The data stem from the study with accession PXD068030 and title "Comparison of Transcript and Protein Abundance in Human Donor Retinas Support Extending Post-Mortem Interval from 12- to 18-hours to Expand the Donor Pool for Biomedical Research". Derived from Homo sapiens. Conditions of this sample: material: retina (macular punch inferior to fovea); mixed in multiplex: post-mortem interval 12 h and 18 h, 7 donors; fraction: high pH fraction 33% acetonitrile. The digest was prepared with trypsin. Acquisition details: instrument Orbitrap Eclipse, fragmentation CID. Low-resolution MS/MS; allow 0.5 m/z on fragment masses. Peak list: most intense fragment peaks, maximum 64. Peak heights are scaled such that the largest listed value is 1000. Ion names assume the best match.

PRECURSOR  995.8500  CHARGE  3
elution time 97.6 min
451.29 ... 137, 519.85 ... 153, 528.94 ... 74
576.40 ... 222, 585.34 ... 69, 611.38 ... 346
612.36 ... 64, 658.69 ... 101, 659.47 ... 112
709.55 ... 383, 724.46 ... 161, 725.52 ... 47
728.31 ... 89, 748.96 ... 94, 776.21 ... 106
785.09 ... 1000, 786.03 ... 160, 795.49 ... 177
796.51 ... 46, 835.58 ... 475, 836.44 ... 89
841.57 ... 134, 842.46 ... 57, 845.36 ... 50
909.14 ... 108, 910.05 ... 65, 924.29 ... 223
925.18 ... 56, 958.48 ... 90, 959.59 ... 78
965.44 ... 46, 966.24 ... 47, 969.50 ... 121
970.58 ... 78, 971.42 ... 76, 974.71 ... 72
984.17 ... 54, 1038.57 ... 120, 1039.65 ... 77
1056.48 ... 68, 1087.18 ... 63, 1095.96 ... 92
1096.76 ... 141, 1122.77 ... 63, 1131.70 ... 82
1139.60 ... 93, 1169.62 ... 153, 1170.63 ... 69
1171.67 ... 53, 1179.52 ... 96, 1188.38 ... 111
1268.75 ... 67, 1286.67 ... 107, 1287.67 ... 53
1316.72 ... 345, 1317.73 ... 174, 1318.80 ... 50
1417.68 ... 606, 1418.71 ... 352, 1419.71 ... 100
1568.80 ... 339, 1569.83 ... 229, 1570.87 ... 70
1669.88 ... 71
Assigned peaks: y1 at 451.29, y2 at 611.38, y3 at 724.46, y4 at 795.49, y6 at 1038.57, y6++ at 519.85, y7 at 1139.60, y8 at 1286.67, y11 at 1568.80, y11++ at 785.09, y12 at 1669.88, y12++ at 835.58, y13++ at 909.14, b3 at 728.31, b5 at 969.50, b6 at 1056.48, b7 at 1169.62, b7++ at 585.34, b8 at 1316.72, b9 at 1417.68, b9++ at 709.55, b13++ at 924.29, b14++ at 974.71, b16++ at 1095.96, b17++ at 1131.70, b18++ at 1188.38, b10-H2O++ at 748.96, b16-H2O++ at 1087.18, b12-H2O++ or b4 at 841.57, y2 13C at 612.36, y3 13C at 725.52, y4 13C at 796.51, b5 13C at 970.58, y6 13C at 1039.65, b7 13C at 1170.63, y8 13C at 1287.67, b8 13C at 1317.73, b9 13C at 1418.71, y11 13C at 1569.83
Candidates:
#1 (tmtpro)-EMYLQSLFTPGQFTNEALC(cam)K(tmtpro) | firm, 99%
Modifications: a TMTpro tag on the N-terminus, carbamidomethylation on C19 and a TMTpro tag on K20
Monoisotopic mass: 2984.5273 Da
Mass error: +0.3 ppm
Intensity explained: 77%
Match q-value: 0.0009
Protein match: Nuclear pore complex protein Nup160 (NUP160, Q12769)
Residues: 455-474
Precursor neutral mass: 2984.528 Da
Order not fixed by the main ion series: E1-Y3, L4-Q5, P10-Q12, N15-E16